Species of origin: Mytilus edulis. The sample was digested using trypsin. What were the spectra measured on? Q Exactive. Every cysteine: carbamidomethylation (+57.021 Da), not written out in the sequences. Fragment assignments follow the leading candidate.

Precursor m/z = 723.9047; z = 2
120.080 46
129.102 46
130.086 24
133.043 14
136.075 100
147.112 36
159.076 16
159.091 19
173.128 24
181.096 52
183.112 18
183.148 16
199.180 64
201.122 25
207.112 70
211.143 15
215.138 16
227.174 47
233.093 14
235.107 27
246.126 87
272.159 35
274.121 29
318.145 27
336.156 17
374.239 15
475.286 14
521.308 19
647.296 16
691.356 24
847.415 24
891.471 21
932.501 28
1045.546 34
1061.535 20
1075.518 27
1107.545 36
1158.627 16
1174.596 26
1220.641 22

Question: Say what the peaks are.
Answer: 147.112 y1 +K; 374.239 y3 +NL; 475.286 y4 +T; 691.356 y6 +SE; 891.471 y8 +SI; 1107.545 y10 +SE; 1220.641 y11 +I; 227.174 b2 +LL; 129.102 y1-H2O; 130.086 y1-NH3; 199.180 a2

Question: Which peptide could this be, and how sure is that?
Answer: {"LLISESISETNLK": "firm, 99%"}
Likely co-fragmented peptide: CLVDLSINEEQK (2+), giving 274.121 b2; 647.296 y5; 847.415 y7; 1075.518 y9; 1174.596 y10